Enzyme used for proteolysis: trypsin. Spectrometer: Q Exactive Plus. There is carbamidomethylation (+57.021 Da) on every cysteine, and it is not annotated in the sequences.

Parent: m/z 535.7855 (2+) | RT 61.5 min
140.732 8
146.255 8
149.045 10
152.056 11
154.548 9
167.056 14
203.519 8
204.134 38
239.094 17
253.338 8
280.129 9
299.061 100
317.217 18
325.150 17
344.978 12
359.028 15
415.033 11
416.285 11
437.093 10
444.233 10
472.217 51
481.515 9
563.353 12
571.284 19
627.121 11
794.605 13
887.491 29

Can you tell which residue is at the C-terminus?
Lysine (K)

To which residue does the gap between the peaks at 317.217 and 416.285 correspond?
The peaks are 99.068 apart, matching valine (V) with residue mass 99.068.

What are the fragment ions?
y2 +GK	204.13
y3 +I	317.22
y4 +V	416.29
y5 +F	563.35

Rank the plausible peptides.
LS[Phospho]NIFVIGK (0.99)

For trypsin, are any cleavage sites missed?
Zero missed sites.

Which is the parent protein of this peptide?
Small ribosomal subunit protein eS4, X isoform (RPS4X, P62701), residues 222 to 230.

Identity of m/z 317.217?
The ion observed at m/z 317.217 is y3. It represents the last 3 residues (IGK), charge 1+.